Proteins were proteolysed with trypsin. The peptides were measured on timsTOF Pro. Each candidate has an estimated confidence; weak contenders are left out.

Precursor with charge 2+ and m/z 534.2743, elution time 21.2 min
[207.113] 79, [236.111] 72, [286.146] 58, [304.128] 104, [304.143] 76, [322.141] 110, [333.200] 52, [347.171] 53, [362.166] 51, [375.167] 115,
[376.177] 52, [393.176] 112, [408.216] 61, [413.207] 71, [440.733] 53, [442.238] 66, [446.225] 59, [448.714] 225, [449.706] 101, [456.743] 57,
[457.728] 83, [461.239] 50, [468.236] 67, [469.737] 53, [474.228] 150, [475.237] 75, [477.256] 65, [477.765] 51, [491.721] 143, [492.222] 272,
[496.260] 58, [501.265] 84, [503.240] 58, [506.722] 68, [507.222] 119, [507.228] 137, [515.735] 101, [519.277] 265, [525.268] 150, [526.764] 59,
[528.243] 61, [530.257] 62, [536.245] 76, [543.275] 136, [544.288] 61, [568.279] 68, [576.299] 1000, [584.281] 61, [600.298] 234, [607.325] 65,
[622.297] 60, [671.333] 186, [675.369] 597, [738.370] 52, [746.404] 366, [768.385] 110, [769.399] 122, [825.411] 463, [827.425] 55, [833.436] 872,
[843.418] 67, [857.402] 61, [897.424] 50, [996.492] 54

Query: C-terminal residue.
It is lysine (K).

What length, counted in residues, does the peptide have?
Number of residues: 11.

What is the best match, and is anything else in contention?
AYSAVGPSTSK (0.99)

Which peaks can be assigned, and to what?
a2 = 207.113; b3-H2O = 304.128; b3 = 322.141; b4-H2O = 375.167; b4 = 393.176; y9-H2O++ = 408.216; y5-H2O = 501.265; y5 = 519.277; precursor-H2O++ = 525.268; y6 = 576.299; y7 = 675.369; y8 = 746.404; y9 = 833.436; y10 = 996.492

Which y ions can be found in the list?
y5, y6, y7, y8, y9 and y10.